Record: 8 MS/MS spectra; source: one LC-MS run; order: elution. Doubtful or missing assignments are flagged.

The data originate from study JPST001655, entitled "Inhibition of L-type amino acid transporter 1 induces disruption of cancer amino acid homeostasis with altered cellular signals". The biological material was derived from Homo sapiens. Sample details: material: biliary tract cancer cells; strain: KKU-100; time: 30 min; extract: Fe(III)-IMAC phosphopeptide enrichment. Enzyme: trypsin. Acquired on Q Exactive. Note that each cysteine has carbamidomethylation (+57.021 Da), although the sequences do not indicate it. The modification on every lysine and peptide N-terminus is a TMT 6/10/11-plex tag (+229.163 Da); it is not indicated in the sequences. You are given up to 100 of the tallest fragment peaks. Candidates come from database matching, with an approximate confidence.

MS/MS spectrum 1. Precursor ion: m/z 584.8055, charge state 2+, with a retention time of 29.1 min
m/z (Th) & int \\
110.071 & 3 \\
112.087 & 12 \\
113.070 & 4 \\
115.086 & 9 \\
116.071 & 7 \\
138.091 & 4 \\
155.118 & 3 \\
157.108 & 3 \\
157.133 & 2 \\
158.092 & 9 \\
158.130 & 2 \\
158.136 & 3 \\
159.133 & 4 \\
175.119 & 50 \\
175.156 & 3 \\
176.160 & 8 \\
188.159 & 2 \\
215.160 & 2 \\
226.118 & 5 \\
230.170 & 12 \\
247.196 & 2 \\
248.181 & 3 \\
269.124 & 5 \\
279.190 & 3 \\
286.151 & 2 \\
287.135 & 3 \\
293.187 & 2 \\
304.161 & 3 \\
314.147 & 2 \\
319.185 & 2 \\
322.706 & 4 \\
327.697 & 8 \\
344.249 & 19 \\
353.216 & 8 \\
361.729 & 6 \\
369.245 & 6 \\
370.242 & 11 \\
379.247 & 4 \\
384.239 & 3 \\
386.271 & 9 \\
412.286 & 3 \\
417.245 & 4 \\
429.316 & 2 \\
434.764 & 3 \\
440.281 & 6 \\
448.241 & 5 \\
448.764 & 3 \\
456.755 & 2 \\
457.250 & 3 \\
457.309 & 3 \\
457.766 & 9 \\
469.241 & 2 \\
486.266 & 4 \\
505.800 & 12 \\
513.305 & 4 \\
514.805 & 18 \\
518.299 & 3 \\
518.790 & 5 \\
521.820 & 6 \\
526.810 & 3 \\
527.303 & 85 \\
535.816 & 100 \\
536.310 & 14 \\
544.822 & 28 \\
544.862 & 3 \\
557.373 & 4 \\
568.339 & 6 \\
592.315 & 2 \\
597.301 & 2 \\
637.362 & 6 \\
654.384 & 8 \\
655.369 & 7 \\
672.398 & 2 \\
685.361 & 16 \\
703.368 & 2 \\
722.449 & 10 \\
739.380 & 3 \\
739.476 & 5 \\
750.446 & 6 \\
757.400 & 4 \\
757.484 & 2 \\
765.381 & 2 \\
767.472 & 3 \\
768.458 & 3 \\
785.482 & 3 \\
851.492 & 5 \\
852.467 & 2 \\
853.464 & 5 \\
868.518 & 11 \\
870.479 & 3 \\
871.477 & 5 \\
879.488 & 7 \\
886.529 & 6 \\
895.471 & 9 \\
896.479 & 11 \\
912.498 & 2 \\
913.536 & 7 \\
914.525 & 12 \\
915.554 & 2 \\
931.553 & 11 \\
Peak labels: 175.12 is y1 +R, 304.16 is y2 +E, 417.25 is y3 +I, 386.27 is b1 +R, 457.31 is b2 +A, 157.11 is y1-H2O, 158.09 is y1-NH3, 286.15 is y2-H2O, 287.14 is y2-NH3, 486.27 is y4-H3PO4, 685.36 is y6-H3PO4, 440.28 is b2-NH3, 568.34 is b3-NH3, 654.38 is b4-H3PO4, 327.70 is b4-H3PO4^2, 767.47 is b5-H3PO4, 384.24 is b5-H3PO4^2, 448.76 is b6-H3PO4^2, 429.32 is a2, 557.37 is a3, 535.82 is parent-H3PO4^2, 112.09 is imm R-NH3, 230.17 is whole tag
Rank 1: RAQS(+79.97)IER (99%)
Cleavages seen: 5 of 6 | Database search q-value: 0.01 | Source protein: Etoposide-induced protein 2.4 homolog (EI24, O14681) | Residues: 53-59

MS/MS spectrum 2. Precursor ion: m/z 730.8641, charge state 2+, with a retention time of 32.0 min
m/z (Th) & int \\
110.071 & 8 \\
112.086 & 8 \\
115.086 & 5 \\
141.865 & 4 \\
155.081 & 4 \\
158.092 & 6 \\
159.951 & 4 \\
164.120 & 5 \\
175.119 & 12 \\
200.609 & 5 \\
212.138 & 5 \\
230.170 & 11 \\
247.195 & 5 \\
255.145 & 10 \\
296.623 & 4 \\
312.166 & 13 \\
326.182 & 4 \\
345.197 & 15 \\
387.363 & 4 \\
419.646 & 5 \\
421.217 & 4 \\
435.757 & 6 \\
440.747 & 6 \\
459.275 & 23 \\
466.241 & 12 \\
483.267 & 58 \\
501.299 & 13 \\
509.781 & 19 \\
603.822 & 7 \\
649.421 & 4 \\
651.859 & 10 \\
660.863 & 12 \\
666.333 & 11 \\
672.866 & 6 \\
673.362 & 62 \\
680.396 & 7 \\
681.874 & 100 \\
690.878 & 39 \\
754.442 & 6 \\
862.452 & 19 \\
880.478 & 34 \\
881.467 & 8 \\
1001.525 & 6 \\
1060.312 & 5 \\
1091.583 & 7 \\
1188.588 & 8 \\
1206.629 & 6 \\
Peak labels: 175.12 is y1 +R, 483.27 is y5, 345.20 is b1 +D, 501.30 is b2 +R, 754.44 is b5 +PVG, 158.09 is y1-NH3, 255.15 is y2-NH3, 312.17 is y3-NH3, 466.24 is y5-NH3, 666.33 is y8-H3PO4, 862.45 is y10-H3PO4, 509.78 is y11-H3PO4^2, 680.40 is b4-NH3, 880.48 is b7-H3PO4, 440.75 is b7-H3PO4^2, 1091.58 is b10-H3PO4, 681.87 is parent-H3PO4^2, 155.08 is PG internal, 112.09 is imm R-NH3, 230.17 is whole tag
Rank 1: DRPVGGS(+79.97)PGGPR (99%)
Cleavages seen: 5 of 11 | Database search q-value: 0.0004 | Source protein: E3 ubiquitin-protein ligase ZNRF2 (ZNRF2, Q8NHG8) | Residues: 129-140

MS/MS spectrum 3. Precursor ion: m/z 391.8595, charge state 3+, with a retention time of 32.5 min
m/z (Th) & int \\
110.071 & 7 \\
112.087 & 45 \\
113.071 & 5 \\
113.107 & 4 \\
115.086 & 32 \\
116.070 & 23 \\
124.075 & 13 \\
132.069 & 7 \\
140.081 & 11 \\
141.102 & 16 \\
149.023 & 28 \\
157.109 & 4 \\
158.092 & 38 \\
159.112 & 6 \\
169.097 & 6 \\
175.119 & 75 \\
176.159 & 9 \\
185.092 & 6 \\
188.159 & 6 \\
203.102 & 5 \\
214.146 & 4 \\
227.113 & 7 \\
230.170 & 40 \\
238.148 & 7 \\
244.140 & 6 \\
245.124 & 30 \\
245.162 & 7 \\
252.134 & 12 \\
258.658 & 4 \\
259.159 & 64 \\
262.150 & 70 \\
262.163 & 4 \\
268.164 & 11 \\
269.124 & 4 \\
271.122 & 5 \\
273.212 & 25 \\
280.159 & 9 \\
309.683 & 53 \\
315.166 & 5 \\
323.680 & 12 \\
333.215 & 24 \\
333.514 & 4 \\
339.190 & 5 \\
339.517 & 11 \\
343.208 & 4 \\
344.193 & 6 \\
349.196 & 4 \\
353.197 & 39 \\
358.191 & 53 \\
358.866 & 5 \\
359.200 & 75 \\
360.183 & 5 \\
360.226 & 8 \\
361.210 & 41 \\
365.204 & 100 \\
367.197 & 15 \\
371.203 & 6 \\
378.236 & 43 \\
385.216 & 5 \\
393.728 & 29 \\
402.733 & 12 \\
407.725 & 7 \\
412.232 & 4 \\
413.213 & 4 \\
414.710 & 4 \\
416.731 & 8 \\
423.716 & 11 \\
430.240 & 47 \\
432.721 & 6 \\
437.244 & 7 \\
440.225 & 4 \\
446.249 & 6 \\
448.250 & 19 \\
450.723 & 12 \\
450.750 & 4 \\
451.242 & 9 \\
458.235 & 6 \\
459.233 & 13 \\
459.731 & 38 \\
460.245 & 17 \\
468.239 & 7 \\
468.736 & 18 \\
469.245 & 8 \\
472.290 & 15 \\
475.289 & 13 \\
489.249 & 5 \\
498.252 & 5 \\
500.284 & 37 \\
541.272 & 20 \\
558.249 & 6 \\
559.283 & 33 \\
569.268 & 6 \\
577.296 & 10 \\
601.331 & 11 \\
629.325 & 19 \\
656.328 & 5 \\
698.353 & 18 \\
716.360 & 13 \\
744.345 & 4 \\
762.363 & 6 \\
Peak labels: 175.12 is y1 +R, 262.15 is y2 +S, 361.21 is b1 +M, 259.16 is b2^2 +R, 323.68 is b3^2 +E, 157.11 is y1-H2O, 158.09 is y1-NH3, 244.14 is y2-H2O, 245.12 is y2-NH3, 343.21 is y3-H2O, 344.19 is y3-NH3, 430.24 is y4-H3PO4, 559.28 is y5-H3PO4, 500.28 is b2-NH3, 629.33 is b3-NH3, 315.17 is b3-NH3^2, 358.19 is b4-H3PO4^2, 407.73 is b5-H3PO4^2, 451.24 is b6-H3PO4^2, 333.22 is a1, 359.20 is parent-H3PO4^3, 112.09 is imm R-NH3, 230.17 is whole tag
Rank 1: MRES(+79.97)VSR (55%); or MRESVS(+79.97)R (40%)
The fragments leave the site open.
Source protein: RAF proto-oncogene serine/threonine-protein kinase (RAF1, P04049) | Residues: 217-223

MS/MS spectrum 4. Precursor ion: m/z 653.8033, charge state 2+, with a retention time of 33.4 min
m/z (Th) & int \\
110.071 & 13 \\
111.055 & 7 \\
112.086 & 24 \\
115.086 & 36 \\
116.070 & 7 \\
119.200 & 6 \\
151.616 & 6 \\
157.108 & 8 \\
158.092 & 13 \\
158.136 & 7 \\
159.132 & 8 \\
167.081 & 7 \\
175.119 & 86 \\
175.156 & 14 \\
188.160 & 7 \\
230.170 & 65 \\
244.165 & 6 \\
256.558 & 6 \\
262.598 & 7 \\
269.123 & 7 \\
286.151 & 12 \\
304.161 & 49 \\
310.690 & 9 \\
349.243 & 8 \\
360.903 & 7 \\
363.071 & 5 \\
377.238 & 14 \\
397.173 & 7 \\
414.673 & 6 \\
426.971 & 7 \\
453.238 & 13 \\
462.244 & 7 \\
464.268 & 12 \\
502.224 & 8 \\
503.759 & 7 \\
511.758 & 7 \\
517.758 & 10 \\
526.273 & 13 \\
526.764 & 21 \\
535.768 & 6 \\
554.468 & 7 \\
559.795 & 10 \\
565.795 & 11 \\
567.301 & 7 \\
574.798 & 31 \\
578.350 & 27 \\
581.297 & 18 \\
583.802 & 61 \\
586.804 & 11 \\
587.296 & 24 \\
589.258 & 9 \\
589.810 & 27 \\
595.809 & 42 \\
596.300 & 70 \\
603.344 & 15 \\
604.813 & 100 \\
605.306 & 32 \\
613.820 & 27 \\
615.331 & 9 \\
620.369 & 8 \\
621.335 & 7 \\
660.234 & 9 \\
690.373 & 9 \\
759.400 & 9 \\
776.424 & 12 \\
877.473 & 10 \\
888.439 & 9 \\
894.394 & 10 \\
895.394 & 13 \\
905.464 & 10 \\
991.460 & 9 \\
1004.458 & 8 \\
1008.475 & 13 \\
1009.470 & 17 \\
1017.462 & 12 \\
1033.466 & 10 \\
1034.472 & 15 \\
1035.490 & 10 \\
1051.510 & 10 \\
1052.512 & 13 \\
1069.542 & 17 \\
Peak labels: 175.12 is y1 +R, 304.16 is y2 +E, 377.24 is b1 +F, 464.27 is b2 +S, 620.37 is b3 +R, 502.22 is b6^2 +SS(+79.97)E, 157.11 is y1-H2O, 158.09 is y1-NH3, 286.15 is y2-H2O, 589.26 is y5-H3PO4, 603.34 is b3-NH3, 690.37 is b4-NH3, 776.42 is b5-H3PO4, 905.46 is b6-H3PO4, 453.24 is b6-H3PO4^2, 517.76 is b7-H3PO4^2, 349.24 is a1, 604.81 is parent-H3PO4^2, 112.09 is imm R-NH3, 230.17 is whole tag
Rank 1: FSRSS(+79.97)EER (85%); or FSRS(+79.97)SEER (15%)
The fragments leave the site open.
Cleavages seen: 5 of 7 | Source protein: 3'-5' RNA nuclease TATDN2 (TATDN2, Q93075) | Residues: 450-457

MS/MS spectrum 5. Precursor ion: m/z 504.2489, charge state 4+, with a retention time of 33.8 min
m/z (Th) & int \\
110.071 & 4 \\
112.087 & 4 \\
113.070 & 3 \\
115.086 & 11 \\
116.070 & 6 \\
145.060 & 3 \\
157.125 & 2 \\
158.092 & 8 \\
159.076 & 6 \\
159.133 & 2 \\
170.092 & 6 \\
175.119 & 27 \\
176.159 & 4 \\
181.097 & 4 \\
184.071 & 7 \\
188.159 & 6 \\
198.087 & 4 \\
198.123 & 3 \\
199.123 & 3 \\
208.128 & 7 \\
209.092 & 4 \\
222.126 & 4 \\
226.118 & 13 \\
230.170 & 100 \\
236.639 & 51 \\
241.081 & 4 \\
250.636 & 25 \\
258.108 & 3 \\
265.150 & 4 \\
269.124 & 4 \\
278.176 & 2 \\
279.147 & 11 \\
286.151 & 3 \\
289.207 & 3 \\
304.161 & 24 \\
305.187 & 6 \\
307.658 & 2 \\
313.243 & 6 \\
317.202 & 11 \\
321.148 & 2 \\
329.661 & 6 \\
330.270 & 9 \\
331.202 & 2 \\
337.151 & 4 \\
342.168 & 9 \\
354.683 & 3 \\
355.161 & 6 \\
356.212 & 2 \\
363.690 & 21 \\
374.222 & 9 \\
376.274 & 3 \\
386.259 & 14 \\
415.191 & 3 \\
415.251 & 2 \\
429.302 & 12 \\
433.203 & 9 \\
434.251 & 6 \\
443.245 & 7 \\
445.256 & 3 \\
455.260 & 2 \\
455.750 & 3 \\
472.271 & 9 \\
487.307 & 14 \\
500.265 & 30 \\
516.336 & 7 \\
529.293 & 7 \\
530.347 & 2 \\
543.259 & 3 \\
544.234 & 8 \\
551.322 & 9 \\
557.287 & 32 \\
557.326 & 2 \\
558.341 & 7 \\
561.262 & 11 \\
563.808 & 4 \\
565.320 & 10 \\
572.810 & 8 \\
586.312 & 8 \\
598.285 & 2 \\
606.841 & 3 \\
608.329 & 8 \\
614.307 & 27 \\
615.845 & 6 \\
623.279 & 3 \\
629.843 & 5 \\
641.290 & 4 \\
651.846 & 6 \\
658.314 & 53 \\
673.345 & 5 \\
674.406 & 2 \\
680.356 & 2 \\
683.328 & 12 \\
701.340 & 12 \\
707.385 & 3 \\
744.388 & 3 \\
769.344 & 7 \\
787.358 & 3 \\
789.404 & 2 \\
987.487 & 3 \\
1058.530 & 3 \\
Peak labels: 175.12 is y1 +R, 304.16 is y2 +E, 433.20 is y3 +E, 561.26 is y4 +Q, 658.31 is y5 +P, 329.66 is y5^2, 787.36 is y6 +E, 572.81 is y7^2 +K, 608.33 is y8^2 +A, 651.85 is y9^2 +S, 680.36 is y10^2 +G, 317.20 is b1 +S, 374.22 is b2 +G, 614.31 is b9^2, 158.09 is y1-NH3, 286.15 is y2-H2O, 415.19 is y3-H2O, 544.23 is y4-NH3, 641.29 is y5-NH3, 321.15 is y5-NH3^2, 769.34 is y6-H2O, 563.81 is y7-H2O^2, 356.21 is b2-H2O, 443.25 is b3-H3PO4, 500.27 is b4-H3PO4, 557.29 is b5-H3PO4, 701.34 is b7-H3PO4, 565.32 is b9-H3PO4^2, 629.84 is b10-H3PO4^2, 289.21 is a1, 337.15 is EPQ-H2O internal, 355.16 is EPQ internal, 516.34 is SAK internal, 558.34 is AKE internal, 112.09 is imm R-NH3, 230.17 is whole tag
Rank 1: SGS(+79.97)GGGSAKEPQEER (98%)
Cleavages seen: 12 of 14 | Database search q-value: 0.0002 | Source protein: Serine/threonine-protein kinase WNK1 (WNK1, Q9H4A3) | Residues: 183-197

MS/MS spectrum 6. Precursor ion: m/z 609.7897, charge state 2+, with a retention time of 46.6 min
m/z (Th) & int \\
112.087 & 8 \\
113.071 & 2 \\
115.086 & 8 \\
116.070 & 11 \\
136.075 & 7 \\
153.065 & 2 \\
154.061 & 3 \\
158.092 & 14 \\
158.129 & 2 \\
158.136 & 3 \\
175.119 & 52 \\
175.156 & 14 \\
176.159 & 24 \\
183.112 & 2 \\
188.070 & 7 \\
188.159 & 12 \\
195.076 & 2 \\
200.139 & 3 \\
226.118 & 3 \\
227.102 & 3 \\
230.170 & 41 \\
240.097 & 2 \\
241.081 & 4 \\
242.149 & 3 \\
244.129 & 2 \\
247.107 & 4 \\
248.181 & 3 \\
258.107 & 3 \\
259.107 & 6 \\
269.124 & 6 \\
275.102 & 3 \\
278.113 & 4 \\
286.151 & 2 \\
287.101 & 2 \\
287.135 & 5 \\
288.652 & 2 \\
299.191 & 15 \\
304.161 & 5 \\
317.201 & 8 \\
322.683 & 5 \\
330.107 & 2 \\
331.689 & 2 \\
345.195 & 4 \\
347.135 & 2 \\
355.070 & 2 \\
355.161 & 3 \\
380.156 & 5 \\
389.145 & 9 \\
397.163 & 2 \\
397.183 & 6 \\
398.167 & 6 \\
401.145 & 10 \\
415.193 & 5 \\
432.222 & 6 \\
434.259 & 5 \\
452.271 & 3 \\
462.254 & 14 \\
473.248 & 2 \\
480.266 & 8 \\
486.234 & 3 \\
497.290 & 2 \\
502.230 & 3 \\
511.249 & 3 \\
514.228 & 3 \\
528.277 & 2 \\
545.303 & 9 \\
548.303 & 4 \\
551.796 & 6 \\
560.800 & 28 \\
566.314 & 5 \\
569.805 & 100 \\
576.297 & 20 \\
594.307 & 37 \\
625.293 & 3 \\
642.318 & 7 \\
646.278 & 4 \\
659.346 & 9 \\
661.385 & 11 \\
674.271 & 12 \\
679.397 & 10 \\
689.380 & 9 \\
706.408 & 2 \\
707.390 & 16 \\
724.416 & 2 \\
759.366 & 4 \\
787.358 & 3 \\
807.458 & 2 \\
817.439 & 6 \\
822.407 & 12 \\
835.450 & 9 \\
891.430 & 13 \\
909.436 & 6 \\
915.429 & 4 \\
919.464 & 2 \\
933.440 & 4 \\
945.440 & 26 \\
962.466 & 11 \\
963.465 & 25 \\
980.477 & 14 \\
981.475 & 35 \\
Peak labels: 175.12 is y1 +R, 304.16 is y2 +E, 432.22 is y3 +Q, 545.30 is y4 +L, 659.35 is y5 +N, 822.41 is y6 +Y, 397.16 is b1 +S(+79.97), 674.27 is b3 +YN, 787.36 is b4 +L, 158.09 is y1-NH3, 286.15 is y2-H2O, 287.14 is y2-NH3, 415.19 is y3-NH3, 528.28 is y4-NH3, 642.32 is y5-NH3, 462.25 is b2-H3PO4, 576.30 is b3-H3PO4, 689.38 is b4-H3PO4, 817.44 is b5-H3PO4, 646.28 is a3, 759.37 is a4, 560.80 is parent-H3PO4^2, 112.09 is imm R-NH3, 136.08 is imm Y, 230.17 is whole tag
Rank 1: S(+79.97)YNLQER (99%)
Cleavages seen: 6 of 6 | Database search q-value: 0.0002 | Source protein: Anion exchange protein 2 (SLC4A2, P04920) | Residues: 232-238

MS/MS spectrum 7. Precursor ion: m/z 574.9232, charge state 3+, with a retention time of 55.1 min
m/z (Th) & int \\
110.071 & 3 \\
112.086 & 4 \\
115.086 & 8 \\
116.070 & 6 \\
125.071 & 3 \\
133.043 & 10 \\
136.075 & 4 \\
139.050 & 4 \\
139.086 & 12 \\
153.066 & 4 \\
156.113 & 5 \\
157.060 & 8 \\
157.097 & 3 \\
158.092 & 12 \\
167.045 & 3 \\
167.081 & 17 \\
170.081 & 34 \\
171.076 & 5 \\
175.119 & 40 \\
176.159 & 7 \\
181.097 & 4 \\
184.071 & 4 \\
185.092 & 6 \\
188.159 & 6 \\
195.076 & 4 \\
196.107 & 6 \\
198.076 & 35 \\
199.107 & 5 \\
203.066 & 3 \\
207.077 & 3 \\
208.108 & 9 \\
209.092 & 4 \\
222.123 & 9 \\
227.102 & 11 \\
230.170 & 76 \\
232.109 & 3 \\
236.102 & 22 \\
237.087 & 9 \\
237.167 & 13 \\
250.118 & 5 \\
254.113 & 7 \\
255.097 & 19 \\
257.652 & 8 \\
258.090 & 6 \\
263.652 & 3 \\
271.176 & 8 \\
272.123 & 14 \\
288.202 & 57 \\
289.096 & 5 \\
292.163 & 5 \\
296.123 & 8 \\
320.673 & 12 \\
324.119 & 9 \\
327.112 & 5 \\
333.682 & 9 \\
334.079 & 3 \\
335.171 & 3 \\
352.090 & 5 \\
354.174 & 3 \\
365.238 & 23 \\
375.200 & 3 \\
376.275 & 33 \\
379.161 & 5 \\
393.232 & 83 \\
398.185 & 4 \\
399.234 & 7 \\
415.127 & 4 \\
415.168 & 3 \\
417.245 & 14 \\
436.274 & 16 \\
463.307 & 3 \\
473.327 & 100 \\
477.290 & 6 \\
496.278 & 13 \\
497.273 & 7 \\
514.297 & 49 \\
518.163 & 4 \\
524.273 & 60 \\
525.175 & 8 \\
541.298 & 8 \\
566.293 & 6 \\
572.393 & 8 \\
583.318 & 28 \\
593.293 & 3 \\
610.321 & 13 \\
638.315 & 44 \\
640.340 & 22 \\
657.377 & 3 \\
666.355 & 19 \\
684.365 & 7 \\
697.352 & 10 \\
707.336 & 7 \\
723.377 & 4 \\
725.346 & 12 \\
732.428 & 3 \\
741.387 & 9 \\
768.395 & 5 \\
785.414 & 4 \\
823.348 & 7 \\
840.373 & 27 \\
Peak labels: 175.12 is y1 +R, 288.20 is y2 +L, 417.25 is y3 +E, 514.30 is y4 +P, 257.65 is y4^2, 393.23 is b1 +Y, 524.27 is b2 +M, 638.32 is b3 +N, 725.35 is b4 +S, 840.37 is b5 +D, 158.09 is y1-NH3, 271.18 is y2-NH3, 399.23 is y3-H2O, 497.27 is y4-NH3, 583.32 is y5-H3PO4, 292.16 is y5-H3PO4^2, 684.37 is y6-H3PO4, 785.41 is y7-H3PO4, 707.34 is b4-H2O, 823.35 is b5-NH3, 365.24 is a1, 496.28 is a2, 610.32 is a3, 697.35 is a4, 199.11 is PE-CO internal, 203.07 is SD internal, 209.09 is PE-H2O internal, 227.10 is PE internal, 112.09 is imm R-NH3, 136.08 is imm Y, 230.17 is whole tag
Rank 1: YMNSDTTS(+79.97)PELR (98%)
Cleavages seen: 9 of 11 | Source protein: Paired amphipathic helix protein Sin3a (SIN3A, Q96ST3) | Residues: 1105-1116

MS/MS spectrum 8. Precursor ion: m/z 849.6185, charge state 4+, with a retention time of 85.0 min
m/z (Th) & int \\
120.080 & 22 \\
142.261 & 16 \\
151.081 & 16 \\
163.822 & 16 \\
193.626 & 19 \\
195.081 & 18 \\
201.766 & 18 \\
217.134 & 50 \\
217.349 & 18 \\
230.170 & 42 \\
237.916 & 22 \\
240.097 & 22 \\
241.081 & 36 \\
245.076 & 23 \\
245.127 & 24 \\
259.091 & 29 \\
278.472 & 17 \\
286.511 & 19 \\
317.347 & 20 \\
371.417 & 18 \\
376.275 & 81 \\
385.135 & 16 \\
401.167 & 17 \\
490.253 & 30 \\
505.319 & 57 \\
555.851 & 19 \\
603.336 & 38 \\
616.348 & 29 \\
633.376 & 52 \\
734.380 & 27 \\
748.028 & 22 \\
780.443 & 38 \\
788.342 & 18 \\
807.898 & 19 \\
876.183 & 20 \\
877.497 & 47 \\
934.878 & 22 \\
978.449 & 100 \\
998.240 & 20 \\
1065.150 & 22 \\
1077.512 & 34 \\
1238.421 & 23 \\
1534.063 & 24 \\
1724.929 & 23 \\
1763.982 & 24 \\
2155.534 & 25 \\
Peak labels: 376.28 is y1 +K, 505.32 is y2 +E, 633.38 is y3 +Q, 780.44 is y4 +F, 877.50 is y5 +P, 490.25 is b2 +EM, 603.34 is b3 +L, 734.38 is b4 +M, 978.45 is b6 +ED, 1077.51 is b7 +V, 616.35 is y3-NH3, 217.13 is PF-CO internal, 241.08 is EE-H2O internal, 245.08 is ED internal, 245.13 is PF internal, 259.09 is EE internal, 401.17 is EDVG internal, 120.08 is imm F, 230.17 is whole tag
Rank 1: EMLMEDVGS(+79.97)EEEQEEEDEAPFQEK (90%)
Cleavages seen: 10 of 23 | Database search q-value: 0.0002 | Source protein: Nuclear ubiquitous casein and cyclin-dependent kinase substrate 1 (NUCKS1, Q9H1E3) | Residues: 105-128